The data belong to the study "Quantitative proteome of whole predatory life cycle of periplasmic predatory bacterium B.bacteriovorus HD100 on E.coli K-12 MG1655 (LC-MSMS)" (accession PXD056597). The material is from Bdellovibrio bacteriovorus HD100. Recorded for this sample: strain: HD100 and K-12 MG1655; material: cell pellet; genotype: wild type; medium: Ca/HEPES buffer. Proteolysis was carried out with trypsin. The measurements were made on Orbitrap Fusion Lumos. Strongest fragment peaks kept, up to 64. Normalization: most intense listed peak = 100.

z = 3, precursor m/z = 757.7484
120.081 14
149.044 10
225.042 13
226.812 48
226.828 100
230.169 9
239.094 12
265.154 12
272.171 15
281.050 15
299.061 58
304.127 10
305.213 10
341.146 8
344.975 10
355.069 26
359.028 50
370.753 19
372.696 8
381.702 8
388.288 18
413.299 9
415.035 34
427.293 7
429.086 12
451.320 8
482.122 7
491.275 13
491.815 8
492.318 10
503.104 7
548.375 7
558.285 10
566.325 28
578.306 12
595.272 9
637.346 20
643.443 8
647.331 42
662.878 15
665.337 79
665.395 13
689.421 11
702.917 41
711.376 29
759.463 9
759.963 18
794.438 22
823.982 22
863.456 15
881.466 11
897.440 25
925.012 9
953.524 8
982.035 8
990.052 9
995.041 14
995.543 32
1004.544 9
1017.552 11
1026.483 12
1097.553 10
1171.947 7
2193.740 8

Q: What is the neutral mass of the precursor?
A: It is 2270.223 Da, since (m/z − 1.00728) × 3 gives that value.

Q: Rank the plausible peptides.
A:
- (tmtpro)-ADSSPPLK(tmtpro)IESDGTVF - 0.99

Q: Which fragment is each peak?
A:
imm(F) 120.081
y2 265.154
whole tag 305.213
b2 491.275
b3 578.306
a4 637.346
PLK(tmtpro) internal 643.443
b4-18 647.331
b4 665.337
b8^2+ 702.917
b9^2+ 759.463
b10^2+ 823.982
b12^2+ 925.012
b13^2+ 953.524
b14-18^2+ 995.041
b14-17^2+ 995.543